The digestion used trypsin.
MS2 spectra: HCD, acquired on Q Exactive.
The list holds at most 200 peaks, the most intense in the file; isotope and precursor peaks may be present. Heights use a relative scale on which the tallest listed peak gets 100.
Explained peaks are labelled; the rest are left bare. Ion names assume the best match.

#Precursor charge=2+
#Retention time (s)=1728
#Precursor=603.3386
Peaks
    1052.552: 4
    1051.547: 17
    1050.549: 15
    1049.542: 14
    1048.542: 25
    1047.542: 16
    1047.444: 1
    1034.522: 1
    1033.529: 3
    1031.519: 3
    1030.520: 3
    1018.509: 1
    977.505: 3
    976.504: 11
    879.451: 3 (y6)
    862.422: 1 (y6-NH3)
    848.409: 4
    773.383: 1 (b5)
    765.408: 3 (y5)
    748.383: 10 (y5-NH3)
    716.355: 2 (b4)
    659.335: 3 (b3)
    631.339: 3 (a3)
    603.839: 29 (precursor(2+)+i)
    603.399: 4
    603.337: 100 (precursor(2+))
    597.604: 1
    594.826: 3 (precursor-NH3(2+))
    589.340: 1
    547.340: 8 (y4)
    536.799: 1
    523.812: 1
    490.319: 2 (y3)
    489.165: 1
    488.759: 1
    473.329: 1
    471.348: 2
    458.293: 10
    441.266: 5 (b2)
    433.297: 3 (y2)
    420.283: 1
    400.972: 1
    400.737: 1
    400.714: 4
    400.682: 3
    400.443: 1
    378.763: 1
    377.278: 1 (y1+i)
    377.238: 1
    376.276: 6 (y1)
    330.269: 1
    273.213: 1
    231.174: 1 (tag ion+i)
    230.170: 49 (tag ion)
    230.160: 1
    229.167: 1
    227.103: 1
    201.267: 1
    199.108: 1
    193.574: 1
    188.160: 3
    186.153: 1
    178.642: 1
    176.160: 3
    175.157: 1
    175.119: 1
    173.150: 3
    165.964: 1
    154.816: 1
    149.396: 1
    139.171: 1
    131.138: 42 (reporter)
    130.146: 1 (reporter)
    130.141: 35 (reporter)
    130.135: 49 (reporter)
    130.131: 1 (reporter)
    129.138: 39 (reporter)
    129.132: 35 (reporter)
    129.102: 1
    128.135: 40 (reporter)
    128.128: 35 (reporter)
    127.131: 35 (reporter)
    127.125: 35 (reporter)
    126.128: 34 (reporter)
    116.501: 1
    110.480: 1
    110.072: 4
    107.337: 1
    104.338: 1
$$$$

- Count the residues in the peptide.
  The peptide has 7 residues.

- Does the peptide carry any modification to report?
  Yes, it carries a TMT 6/10/11-plex tag on the N-terminus, dioxidation on W3 and a TMT 6/10/11-plex tag on K7.

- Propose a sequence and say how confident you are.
  (tmt)-PNW(diox)GGGK(tmt)
Estimated confidence: 90%

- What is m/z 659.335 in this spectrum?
  mz=659.335; ion=b3; description=the first 3 residues (PNW), charge 1+

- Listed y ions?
  y1, y2, y3, y4, y5 and y6.

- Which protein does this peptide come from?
  Cysteine and glycine-rich protein 1 (Csrp1, P47875), residues 2 to 8.